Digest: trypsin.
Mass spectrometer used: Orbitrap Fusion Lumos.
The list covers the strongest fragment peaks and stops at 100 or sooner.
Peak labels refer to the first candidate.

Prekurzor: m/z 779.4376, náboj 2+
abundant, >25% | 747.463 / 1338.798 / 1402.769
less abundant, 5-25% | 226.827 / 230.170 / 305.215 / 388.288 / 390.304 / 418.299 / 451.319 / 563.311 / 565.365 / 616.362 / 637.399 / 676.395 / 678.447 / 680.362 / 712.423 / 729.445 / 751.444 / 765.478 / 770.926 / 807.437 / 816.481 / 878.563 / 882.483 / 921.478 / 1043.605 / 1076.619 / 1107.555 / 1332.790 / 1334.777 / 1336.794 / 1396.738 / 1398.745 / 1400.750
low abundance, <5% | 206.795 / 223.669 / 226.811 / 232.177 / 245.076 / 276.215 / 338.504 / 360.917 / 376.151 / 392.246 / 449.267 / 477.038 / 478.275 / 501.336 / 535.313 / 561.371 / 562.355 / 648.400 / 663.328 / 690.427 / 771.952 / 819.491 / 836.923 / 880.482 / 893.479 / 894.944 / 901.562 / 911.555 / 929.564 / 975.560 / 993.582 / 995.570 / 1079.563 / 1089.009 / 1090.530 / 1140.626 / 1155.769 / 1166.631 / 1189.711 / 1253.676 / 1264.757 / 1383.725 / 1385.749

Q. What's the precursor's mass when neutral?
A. The m/z less the proton mass (1.00728), all multiplied by 2, is 1556.861 Da.

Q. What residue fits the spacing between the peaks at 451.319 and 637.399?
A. The spacing of 186.080 matches tryptophan (W), whose residue mass is 186.079.

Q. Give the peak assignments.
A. 305.215 intact tag, 392.246 b1+, 449.267 b2+, 451.319 y1+, 535.313 a3+, 563.311 b3+, 637.399 y2+, 648.400 a4+, 676.395 b4+, 751.444 y3+, 770.926 parent-NH3++, 807.437 b5+, 882.483 y4+, 893.479 a6+, 921.478 b6+, 995.570 y5+, 1079.563 a7+, 1090.530 b7-NH3+, 1107.555 b7+, 1166.631 y7+

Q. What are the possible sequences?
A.
1) [+304.2071]-SGNLMNWK[+304.2071] - high, 99%
Probably co-isolated: [+304.2071]-LM[+15.9949]DLSINK[+304.2071]/2 at m/z 779.46, with 565.365 y2+, 678.447 y3+, 680.362 b3+, 765.478 y4+, 878.563 y5+, 880.482 b5+, 1140.626 y7+